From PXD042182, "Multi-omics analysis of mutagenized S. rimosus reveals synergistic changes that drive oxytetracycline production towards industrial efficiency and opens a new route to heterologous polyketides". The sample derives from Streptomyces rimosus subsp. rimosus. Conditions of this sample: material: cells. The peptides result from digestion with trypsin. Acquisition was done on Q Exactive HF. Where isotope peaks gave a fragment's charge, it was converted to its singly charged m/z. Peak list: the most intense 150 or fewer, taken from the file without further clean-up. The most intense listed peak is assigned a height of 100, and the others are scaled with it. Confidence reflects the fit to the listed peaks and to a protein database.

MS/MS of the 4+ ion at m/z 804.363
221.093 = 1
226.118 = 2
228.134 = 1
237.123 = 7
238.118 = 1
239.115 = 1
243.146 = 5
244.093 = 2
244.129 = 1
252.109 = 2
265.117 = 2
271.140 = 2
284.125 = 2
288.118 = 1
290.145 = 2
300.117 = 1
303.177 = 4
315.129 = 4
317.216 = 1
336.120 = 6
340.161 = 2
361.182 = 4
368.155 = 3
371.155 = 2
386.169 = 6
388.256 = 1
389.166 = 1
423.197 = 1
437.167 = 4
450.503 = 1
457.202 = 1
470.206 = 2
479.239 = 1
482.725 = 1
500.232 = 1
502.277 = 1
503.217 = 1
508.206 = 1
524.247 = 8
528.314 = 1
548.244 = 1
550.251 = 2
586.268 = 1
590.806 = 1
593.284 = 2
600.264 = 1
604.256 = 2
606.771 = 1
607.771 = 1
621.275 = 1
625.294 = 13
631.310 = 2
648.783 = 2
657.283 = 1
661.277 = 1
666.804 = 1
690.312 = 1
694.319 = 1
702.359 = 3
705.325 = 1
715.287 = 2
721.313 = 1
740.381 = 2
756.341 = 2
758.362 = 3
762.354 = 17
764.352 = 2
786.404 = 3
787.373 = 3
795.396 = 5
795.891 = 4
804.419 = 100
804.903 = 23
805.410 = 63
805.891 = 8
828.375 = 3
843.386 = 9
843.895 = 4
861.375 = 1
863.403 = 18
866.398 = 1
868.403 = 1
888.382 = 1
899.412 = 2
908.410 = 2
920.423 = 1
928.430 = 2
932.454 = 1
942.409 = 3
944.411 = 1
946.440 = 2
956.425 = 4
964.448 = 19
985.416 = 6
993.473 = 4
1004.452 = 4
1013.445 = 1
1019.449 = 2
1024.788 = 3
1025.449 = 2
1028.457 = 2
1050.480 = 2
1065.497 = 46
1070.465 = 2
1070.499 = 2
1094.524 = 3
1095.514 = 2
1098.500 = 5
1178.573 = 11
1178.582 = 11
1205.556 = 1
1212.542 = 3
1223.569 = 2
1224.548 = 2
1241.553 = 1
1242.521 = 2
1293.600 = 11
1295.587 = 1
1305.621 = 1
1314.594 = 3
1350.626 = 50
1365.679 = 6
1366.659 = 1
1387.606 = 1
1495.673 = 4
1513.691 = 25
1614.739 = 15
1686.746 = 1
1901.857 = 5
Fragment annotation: y2 (290.145) | y3 (361.182) | y4 (524.247) | y5 (625.294) | y6 (762.354) | y7 (863.403) | y8 (964.448) | y8²⁺ (482.725) | y9 (1065.497) | y10 (1178.582) | y11 (1293.600) | y12 (1350.626) | y13 (1513.691) | y14 (1614.739) | y15²⁺ (843.386) | y17 (1901.857) | y28³⁺ (1024.788) | b4 (271.140) | b5 (386.169) | b6 (457.202) | b10 (985.416) | b11 (1098.500) | b12 (1212.542) | b12²⁺ (606.771) | b25²⁺ (1295.587) | y7-H2O²⁺ (423.197) | y8-H2O (946.440) | y12-H2O²⁺ (666.804) | y13-H2O (1495.673) | y16-NH3²⁺ (899.412) | b5-H2O (368.155) | b13-NH3²⁺ (648.783) | a4 (243.146) | a11 (1070.499) | int(YG) (221.093) | int(NL) (228.134) | int(TY-CO) (237.123) | int(TH) (239.115) | int(GAD) (244.093) | int(NH) (252.109) | int(TY) (265.117) | int(SEA) (288.118) | int(AGAD) (315.129) | int(YGD) (336.120) | int(TTH) (340.161) | int(TSEA) (389.166) | int(TYGD) (437.167) | int(NHNL) (479.239) | y15²⁺ isotope (843.895)
Proposed peptides:
1. AAGADAYNHNLNTSEATYGDITTTHTYADR	confident, 99%
Modifications: none | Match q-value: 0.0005 | From protein: Biotin synthase (bioB, A0ABY3ZC10) | Residues: 158-187 | Organism: Streptomyces rimosus | Precursor neutral mass: 3213.423 Da